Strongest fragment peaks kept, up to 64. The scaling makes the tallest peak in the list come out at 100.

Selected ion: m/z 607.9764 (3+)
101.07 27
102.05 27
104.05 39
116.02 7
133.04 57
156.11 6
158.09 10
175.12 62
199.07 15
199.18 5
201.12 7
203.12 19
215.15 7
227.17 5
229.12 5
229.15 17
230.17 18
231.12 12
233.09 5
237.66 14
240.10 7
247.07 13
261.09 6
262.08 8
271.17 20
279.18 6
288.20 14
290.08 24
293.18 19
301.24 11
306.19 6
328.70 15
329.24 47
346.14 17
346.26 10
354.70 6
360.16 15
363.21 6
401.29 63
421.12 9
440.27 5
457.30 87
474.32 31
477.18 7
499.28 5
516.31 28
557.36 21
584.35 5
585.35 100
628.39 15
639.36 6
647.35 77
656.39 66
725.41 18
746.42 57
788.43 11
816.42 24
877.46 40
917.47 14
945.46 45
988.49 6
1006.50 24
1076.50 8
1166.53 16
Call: [TMT6plex]-VQQAC[Carbamidomethyl]EMVMDILR
Match confidence: 0.99
Formula: C73[13C]4H133N20[15N]O23S3; Calculated monoisotopic mass: 1820.9150 Da; Precursor error: -4.2 ppm; Matched intensity: 86%; Bond coverage: 12 of 12; Source protein: Far upstream element-binding protein 2 (KHSRP, Q92945); Residues: 292-304; Precursor neutral mass: 1820.907 Da
Marked peaks:
101.07 27 imm. Q
102.05 27 imm. E
104.05 39 imm. M
116.02 7 ?
133.04 57 imm. C(cam)
156.11 6 ?
158.09 10 y1-NH3
175.12 62 y1
199.07 15 ?
199.18 5 int IL-CO
201.12 7 int DI-CO
203.12 19 int MV-CO
215.15 7 ?
227.17 5 int IL
229.12 5 int DI
229.15 17 ?
230.17 18 intact tag
231.12 12 int MV
233.09 5 int EM-CO
237.66 14 ?
240.10 7 ?
247.07 13 int MD
261.09 6 int EM
262.08 8 int C[Carbamidomethyl]E-CO
271.17 20 y2-NH3
279.18 6 ?
288.20 14 y2
290.08 24 int C[Carbamidomethyl]E
293.18 19 ?
301.24 11 a1
306.19 6 ?
328.70 15 ?
329.24 47 b1
346.14 17 int VMD
346.26 10 ?
354.70 6 ?
360.16 15 int EMV
363.21 6 ?
401.29 63 y3
421.12 9 int C[Carbamidomethyl]EM
440.27 5 b2-NH3
457.30 87 b2
474.32 31 ?
477.18 7 int MVMD
499.28 5 y4-NH3
516.31 28 y4
557.36 21 a3
584.35 5 ?
585.35 100 b3
628.39 15 a4
639.36 6 b4-NH3
647.35 77 y5
656.39 66 b4
725.41 18 ?
746.42 57 y6
788.43 11 a5
816.42 24 b5
877.46 40 y7
917.47 14 a6
945.46 45 b6
988.49 6 y8-H2O
1006.50 24 y8
1076.50 8 b7
1166.53 16 y9

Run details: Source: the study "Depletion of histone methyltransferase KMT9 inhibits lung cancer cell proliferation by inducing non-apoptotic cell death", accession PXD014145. The analysed material came from Homo sapiens. The sample was digested using trypsin. MS2 spectra: HCD, acquired on Q Exactive.